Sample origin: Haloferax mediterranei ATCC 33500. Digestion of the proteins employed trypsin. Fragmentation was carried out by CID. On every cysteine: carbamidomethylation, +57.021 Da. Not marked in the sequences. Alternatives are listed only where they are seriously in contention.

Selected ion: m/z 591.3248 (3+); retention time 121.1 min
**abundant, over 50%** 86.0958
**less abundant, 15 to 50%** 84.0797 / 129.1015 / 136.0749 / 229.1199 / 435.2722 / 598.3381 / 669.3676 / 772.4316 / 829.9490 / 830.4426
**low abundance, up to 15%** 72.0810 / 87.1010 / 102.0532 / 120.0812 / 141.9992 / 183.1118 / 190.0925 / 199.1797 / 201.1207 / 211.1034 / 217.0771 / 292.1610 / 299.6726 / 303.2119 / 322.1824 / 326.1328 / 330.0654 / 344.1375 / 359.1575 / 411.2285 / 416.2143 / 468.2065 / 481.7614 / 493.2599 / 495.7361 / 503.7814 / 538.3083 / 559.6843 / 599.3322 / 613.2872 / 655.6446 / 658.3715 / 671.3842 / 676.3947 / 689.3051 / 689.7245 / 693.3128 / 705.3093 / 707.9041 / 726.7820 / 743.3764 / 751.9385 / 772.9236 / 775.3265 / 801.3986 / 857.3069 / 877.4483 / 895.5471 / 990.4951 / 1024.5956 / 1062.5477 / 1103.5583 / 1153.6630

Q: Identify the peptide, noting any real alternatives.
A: IDEVYKELLAYLFR
Match confidence: high

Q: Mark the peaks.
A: 72.0810: imm(V), 84.0797: imm(K-17), 86.0958: imm(L/I), 120.0812: imm(F), 136.0749: imm(Y), 201.1207: a2, 229.1199: b2, 299.6726: y4^2, 322.1824: y2, 435.2722: y3, 503.7814: y8-18^2, 598.3381: y4, 658.3715: y10^2, 669.3676: y5, 707.9041: y11^2, 772.4316: y12^2, 829.9490: y13^2, 895.5471: y7, 990.4951: b8, 1024.5956: y8

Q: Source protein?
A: proline dehydrogenase (yusM, I3R1E5), residues 178 to 191.

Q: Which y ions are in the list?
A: y2, y3, y4, y5, y7, y8, y10, y11, y12 and y13.